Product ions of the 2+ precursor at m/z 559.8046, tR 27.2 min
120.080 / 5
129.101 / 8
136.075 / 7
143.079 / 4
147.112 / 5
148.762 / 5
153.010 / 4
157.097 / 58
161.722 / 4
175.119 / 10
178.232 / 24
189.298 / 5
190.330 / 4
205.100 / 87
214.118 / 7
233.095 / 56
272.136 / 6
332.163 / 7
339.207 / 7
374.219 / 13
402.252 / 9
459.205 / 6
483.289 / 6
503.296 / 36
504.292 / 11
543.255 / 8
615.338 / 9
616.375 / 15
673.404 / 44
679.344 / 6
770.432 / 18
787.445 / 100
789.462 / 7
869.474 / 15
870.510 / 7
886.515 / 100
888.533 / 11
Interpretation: TMVNGITLNR - confident
Elemental formula: C46H83N15O15S; Calculated mass: 1117.5914 Da; Bonds covered: 7 of 9; Precursor neutral mass: 1117.595 Da
Annotated peaks: 787.45 (y7), 886.52 (y8), 205.10 (a2), 233.10 (b2), 673.40 (y6), 503.30 (y4), 869.47 (y8-NH3), 616.38 (y5), 175.12 (y1), 402.25 (y3), 332.16 (b3), 214.12 (internal VN), 272.14 (y2-NH3)

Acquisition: Taxonomy: Pyropia haitanensis. Recorded for this sample: material: thalli; treatment: desiccation to 5% relative water content. The peptides come from proteins digested with trypsin. Setup: Orbitrap Fusion Lumos, HCD.